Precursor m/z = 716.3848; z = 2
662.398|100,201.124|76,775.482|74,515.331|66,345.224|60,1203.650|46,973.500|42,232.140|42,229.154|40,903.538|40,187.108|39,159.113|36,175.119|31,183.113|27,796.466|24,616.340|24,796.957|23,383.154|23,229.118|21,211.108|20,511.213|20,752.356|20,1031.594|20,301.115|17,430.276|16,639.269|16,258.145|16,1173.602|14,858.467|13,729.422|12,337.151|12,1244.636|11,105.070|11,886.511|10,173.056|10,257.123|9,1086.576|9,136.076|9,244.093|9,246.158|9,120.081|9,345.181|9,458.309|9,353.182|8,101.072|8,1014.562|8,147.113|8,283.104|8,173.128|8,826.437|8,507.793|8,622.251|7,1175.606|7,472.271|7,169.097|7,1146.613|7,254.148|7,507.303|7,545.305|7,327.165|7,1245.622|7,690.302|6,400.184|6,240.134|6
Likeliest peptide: EVGDQQLFGILGR 0.99
Error: +2.3 ppm
Share of listed intensity explained: 61%
Annotated peaks: 101.072 (Q immonium) | 120.081 (F immonium) | 173.056 (int. GD) | 175.119 (y1) | 201.124 (a2) | 211.108 (b2-H2O) | 229.118 (b2) | 232.140 (y2) | 244.093 (int. DQ) | 257.123 (int. QQ) | 258.145 (a3) | 301.115 (int. GDQ) | 345.224 (y3) | 383.154 (b4-H2O) | 400.184 (int. VGDQ) | 458.309 (y4) | 507.793 (y9-NH3++) | 511.213 (b5-H2O) | 515.331 (y5) | 639.269 (b6-H2O) | 662.398 (y6) | 752.356 (b7-H2O) | 775.482 (y7) | 886.511 (y8-NH3) | 903.538 (y8) | 1014.562 (y9-NH3) | 1031.594 (y9) | 1203.650 (y11)

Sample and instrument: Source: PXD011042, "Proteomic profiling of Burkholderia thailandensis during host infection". Organisms in this study: Homo sapiens and Burkholderia thailandensis. Sample conditions: extract: total lysate (input); fraction: gel band 9. The protease used was trypsin. The data come from Q Exactive.